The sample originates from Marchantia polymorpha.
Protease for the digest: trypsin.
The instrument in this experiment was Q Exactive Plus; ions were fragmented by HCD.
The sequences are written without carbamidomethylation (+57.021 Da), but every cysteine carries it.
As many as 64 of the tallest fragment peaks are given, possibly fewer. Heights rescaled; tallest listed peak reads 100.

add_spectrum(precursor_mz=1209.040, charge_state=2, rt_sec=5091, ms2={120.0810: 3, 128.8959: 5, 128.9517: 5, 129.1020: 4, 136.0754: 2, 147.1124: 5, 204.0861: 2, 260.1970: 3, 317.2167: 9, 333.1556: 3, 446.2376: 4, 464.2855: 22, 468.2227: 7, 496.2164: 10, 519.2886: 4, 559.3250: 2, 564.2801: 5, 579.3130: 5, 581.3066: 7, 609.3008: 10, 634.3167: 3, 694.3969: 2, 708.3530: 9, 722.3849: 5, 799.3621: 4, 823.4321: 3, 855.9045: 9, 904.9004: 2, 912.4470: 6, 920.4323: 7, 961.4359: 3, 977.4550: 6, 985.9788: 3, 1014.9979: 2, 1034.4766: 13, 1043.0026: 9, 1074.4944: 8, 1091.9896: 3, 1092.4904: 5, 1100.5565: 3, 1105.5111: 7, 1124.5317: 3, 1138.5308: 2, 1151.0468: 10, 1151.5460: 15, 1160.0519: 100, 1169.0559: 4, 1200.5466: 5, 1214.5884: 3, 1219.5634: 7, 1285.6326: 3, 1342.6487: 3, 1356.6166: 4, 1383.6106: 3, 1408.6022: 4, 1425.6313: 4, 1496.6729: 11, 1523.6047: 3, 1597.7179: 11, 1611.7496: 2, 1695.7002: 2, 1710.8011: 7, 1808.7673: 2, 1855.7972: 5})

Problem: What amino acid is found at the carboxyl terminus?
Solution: Lysine (K)

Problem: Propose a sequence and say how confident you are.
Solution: AYGGFILTAS[Phospho]HNAGGPDEDFGIK
Reliability: high, 99%
Alternative assignments: nothing close

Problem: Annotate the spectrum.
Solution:
Imm-F: 120.0810
y1-H2O: 129.1020
Imm-Y: 136.0754
y1: 147.1124
y2: 260.1970
y3: 317.2167
y4: 464.2855
a5: 468.2227
b5: 496.2164
y5: 579.3130
a6: 581.3066
b6: 609.3008
y6: 708.3530
b7: 722.3849
y16-H3PO4²⁺: 799.3621
b8: 823.4321
y17-H3PO4²⁺: 855.9045
y17²⁺: 904.9004
y18-H3PO4²⁺: 912.4470
y8: 920.4323
y18²⁺: 961.4359
y9: 977.4550
y19-H3PO4²⁺: 985.9788
y10: 1034.4766
y21-H3PO4²⁺: 1043.0026
y21²⁺: 1091.9896
y21²⁺ M+1: 1092.4904
b11-H3PO4: 1100.5565
y11: 1105.5111
y22-H3PO4²⁺: 1124.5317
precursor-H3PO4²⁺: 1160.0519
b12-H3PO4: 1214.5884
y12: 1219.5634
b13-H3PO4: 1285.6326
b14-H3PO4: 1342.6487
y13: 1356.6166
b13: 1383.6106
y14-H3PO4: 1425.6313
y15-H3PO4: 1496.6729
y14: 1523.6047
y16-H3PO4: 1597.7179
b17-H3PO4: 1611.7496
y16: 1695.7002
y17-H3PO4: 1710.8011
y17: 1808.7673

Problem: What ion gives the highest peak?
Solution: The ion at m/z 1160.0519 is precursor-H3PO4²⁺, corresponding to the whole peptide after loss of phosphoric acid.

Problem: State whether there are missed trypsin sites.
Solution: None were missed.